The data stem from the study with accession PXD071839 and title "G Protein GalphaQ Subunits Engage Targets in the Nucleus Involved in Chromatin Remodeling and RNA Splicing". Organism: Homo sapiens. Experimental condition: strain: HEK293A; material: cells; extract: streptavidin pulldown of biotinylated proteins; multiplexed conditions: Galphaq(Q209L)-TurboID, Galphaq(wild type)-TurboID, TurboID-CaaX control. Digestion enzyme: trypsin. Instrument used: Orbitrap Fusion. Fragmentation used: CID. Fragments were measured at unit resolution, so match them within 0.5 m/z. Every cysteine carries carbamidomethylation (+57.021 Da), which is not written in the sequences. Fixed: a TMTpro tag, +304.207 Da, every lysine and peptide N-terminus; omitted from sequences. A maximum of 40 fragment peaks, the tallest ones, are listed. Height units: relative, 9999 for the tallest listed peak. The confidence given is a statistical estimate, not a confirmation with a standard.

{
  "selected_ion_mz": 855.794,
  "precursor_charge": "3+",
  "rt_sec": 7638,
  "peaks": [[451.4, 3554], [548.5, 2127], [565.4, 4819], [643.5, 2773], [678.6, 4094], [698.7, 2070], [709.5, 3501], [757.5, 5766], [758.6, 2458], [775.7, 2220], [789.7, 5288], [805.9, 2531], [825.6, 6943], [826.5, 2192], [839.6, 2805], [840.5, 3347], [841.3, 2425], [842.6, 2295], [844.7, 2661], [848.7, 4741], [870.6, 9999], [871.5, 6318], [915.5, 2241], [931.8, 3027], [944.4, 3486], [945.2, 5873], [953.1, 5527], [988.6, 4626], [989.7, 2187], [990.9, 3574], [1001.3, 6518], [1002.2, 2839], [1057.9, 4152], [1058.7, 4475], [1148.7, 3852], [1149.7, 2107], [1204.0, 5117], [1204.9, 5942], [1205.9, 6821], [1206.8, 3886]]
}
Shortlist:
1. FYAALPGQQHCYFLNK, probability 0.99
Mods: only the fixed ones
Order not fixed by the main ion series: Y2-A4, P6-Q9
Assignments:
* 451.4 = y1
* 548.5 = y2-NH3
* 565.4 = y2
* 643.5 = y7(2+)
* 678.6 = y3
* 709.5 = b10(2+)
* 757.5 = b4
* 758.6 = b4+i
* 789.7 = b11(2+)
* 825.6 = y4
* 826.5 = y4+i
* 842.6 = a5
* 848.7 = y11(2+)
* 870.6 = b5
* 871.5 = b5+i
* 944.4 = b13(2+)
* 988.6 = y5
* 989.7 = y5+i
* 1001.3 = b14(2+)
* 1057.9 = y15(2+)
* 1148.7 = y6
* 1149.7 = y6+i